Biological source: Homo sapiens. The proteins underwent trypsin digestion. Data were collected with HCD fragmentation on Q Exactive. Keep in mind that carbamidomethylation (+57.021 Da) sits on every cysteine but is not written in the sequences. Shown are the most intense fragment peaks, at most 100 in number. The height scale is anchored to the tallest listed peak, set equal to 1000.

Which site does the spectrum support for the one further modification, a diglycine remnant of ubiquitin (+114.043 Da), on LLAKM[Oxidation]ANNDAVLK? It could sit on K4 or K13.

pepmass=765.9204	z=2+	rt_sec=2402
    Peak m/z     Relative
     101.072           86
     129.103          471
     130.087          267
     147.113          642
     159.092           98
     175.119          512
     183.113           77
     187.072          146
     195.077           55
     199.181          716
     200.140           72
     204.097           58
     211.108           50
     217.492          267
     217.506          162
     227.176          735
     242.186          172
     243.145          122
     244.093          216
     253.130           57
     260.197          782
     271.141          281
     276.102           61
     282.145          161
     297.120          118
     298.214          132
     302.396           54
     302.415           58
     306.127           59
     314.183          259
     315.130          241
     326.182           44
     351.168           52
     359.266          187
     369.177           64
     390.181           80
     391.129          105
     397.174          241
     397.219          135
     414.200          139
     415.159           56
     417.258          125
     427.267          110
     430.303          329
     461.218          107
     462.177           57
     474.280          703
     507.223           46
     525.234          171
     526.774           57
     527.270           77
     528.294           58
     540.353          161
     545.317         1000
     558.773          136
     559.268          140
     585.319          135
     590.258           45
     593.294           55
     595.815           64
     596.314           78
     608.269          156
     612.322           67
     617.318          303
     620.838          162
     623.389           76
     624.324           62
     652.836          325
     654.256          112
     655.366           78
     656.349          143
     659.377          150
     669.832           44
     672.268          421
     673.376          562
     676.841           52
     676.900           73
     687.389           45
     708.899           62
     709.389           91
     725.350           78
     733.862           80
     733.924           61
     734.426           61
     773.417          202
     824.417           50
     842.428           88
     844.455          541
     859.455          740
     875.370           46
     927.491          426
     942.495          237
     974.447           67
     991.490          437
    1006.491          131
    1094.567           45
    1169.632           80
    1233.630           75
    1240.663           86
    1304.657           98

A modification at K4 accounts for y1 at 147.113, y2 at 260.197 and y8 at 844.455, whereas one at K13 does not. The modified site is K4, giving LLAK[GG]M[Oxidation]ANNDAVLK.

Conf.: firm
Interpreted peaks:
ion	m/z
y1-H2O	129.103
y1-NH3	130.087
y1	147.113
a2	199.181
b2	227.176
y2-H2O	242.186
y2	260.197
b3	298.214
y3	359.266
int ANND	415.159
int LAK[GG]	427.267
y4	430.303
int AK[GG]M[Oxidation]	461.218
b4	540.353
y10-CH4SO++	585.319
y10++	617.318
y11-CH4SO++	620.838
b5-CH4SO	623.389
y11++	652.836
y6	659.377
b5	687.389
precursor-CH4SO++	733.924
precursor-CH4SO++ 13C	734.426
y7	773.417
y8	844.455
y9-CH4SO	927.491
y9	991.490
y10-CH4SO	1169.632
y10	1233.630
y11-CH4SO	1240.663
y11	1304.657